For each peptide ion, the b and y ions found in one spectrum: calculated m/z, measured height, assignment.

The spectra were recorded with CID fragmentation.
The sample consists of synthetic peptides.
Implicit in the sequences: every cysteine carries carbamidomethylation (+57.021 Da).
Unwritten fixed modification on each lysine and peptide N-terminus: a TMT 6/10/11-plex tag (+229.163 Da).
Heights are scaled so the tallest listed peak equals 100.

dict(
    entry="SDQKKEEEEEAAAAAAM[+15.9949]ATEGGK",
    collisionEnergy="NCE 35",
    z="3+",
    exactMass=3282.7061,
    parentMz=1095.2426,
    mz_array=[1031.55,1067.07,1173.62,996.03,1138.10,1102.59,960.51,831.47,1397.70,720.41,791.45,1009.52,766.95,1080.56,1151.59,490.32,895.99,1247.14,1282.66,1532.89,1426.22,1222.63,938.48,1333.18,619.36,702.43,433.30,1293.67,432.23,469.74,1454.73,1364.70,1493.75,811.90,917.55,376.28,637.91,647.34,876.42,940.94,1005.46,1184.09,1661.93,1751.83,1920.02,1991.05,540.78,1790.97,1880.87],
    intensity_array=[100,87,55,50,48,38,37,35,32,28,28,28,27,25,25,20,20,20,20,20,18,17,15,15,13,13,12,12,8,8,8,7,7,5,5,3,3,3,3,3,3,3,3,3,3,3,2,2,2],
    label=["b(12)^2+","b(13)^2+","b(16)^2+","b(11)^2+","b(15)^2+","b(14)^2+","b(10)^2+","b(8)^2+","b(20)^2+","y(5)","y(6)","y(8)","b(7)^2+","y(9)","y(10)","y(3)","b(9)^2+","b(17)^2+","b(18)^2+","b(7)","b(21)^2+","y(11)","y(7)","b(19)^2+","y(4)","b(6)^2+","y(2)","y(12)","b(2)","y(7)^2+","b(22)^2+","y(13)","y(14)","y(15)^2+","b(4)","y(1)","b(5)^2+","y(12)^2+","y(16)^2+","y(17)^2+","y(18)^2+","y(19)^2+","b(8)","y(16)","b(10)","b(11)","y(9)^2+","b(9)","y(17)"]
)

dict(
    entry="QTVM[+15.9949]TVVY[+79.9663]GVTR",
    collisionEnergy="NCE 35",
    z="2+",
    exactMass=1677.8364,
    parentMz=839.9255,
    mz_array=[705.38,558.34,974.47,774.35,1321.62,806.43,873.42,1304.62,358.23,459.28,905.50,1121.51,675.29,1004.56,661.31,1504.73,1247.59,1403.68,432.26,1220.57,375.24,276.17,487.74,561.26,610.79],
    intensity_array=[100,57,53,40,37,35,34,33,31,31,29,28,26,22,18,17,16,15,14,13,8,5,4,4,2],
    label=["b(4)","b(3)","y(8)","y(6)","y(11)","b(5)","y(7)","b(9)","b(1)","b(2)","b(6)","y(9)","y(5)","b(7)","y(11)^2+","b(11)","b(8)","b(10)","y(4)","y(10)","y(3)","y(2)","y(8)^2+","y(9)^2+","y(10)^2+"]
)

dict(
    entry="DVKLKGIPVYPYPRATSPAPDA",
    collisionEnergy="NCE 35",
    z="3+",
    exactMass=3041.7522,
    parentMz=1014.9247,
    mz_array=[721.49,982.50,1601.80,901.08,664.95,1242.61,914.61,819.55,1371.32,1243.76,636.44,1405.67,801.52,1349.79,1441.97,345.20,770.02,885.44,886.45,1287.27,1300.25,1031.14,1271.87,729.34,857.94,949.61,1065.08,1121.63,1771.90,457.81,470.22,621.81,703.34,1145.56,1157.72,1328.89,1335.80,1504.74,302.13,443.22,444.27,557.26,752.88,1079.67,1193.23,1638.09,1801.16],
    intensity_array=[100,70,67,59,54,44,35,33,27,25,21,19,13,13,11,10,8,8,8,8,8,6,6,5,5,5,5,5,5,3,3,3,3,3,3,3,3,3,2,2,2,2,2,2,2,2,2],
    label=["b(7)^2+","y(10)","y(15)","b(10)^2+","b(6)^2+","y(12)","b(4)","b(9)^2+","b(19)^2+","b(16)^2+","b(5)^2+","y(13)","b(3)","y(21)^2+","b(7)","b(1)","b(8)^2+","y(9)","y(17)^2+","b(17)^2+","y(20)^2+","b(12)^2+","b(5)","y(8)","y(16)^2+","b(11)^2+","y(18)^2+","y(19)^2+","y(17)","b(4)^2+","y(5)","y(12)^2+","y(13)^2+","y(11)","b(14)^2+","b(6)","b(18)^2+","y(14)","y(3)","y(9)^2+","b(2)","y(6)","y(14)^2+","b(13)^2+","b(15)^2+","b(9)","b(10)"]
)

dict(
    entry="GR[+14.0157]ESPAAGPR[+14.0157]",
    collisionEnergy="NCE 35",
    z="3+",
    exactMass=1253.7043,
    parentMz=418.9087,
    mz_array=[485.28,337.20,582.34,291.67,414.25,293.68,343.21,669.37,456.76,189.13,229.16,533.80,286.19,385.72,335.19,457.31,172.11,484.77,969.53,243.15,287.19,421.24,798.41,586.35,673.38,912.51,207.63,841.47],
    intensity_array=[100,47,45,30,30,26,26,21,16,14,13,12,11,11,9,9,7,6,5,4,4,3,3,2,2,2,1,1],
    label=["y(5)","b(4)^2+","y(6)","y(6)^2+","y(4)","b(3)^2+","y(3)","y(7)","b(7)^2+","y(1)","b(2)^2+","b(9)^2+","y(2)","b(5)^2+","y(7)^2+","b(2)","y(3)^2+","y(9)^2+","b(8)","y(5)^2+","b(1)","b(6)^2+","y(8)","b(3)","b(4)","b(7)","y(4)^2+","b(6)"]
)

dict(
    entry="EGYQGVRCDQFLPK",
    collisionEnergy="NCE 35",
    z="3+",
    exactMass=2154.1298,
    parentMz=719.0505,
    mz_array=[647.81,473.33,841.91,861.54,785.37,863.45,707.36,898.97,376.28,510.28,586.41,359.21,733.48,579.30,711.84,764.38,870.46,1682.82,416.23,646.85,696.39,788.93,890.44,976.57,1136.60,1294.60,590.29,724.90],
    intensity_array=[100,43,26,23,17,8,7,7,6,6,6,5,4,3,3,3,3,3,2,2,2,2,2,2,2,2,1,1],
    label=["b(9)^2+","y(2)","b(12)^2+","y(5)","b(11)^2+","b(6)","b(4)","y(13)^2+","y(1)","b(7)^2+","y(3)","b(1)","y(4)","b(3)","b(10)^2+","b(5)","y(12)^2+","b(12)","b(2)","y(8)^2+","y(9)^2+","y(11)^2+","b(13)^2+","y(6)","y(7)","b(9)","b(8)^2+","y(10)^2+"]
)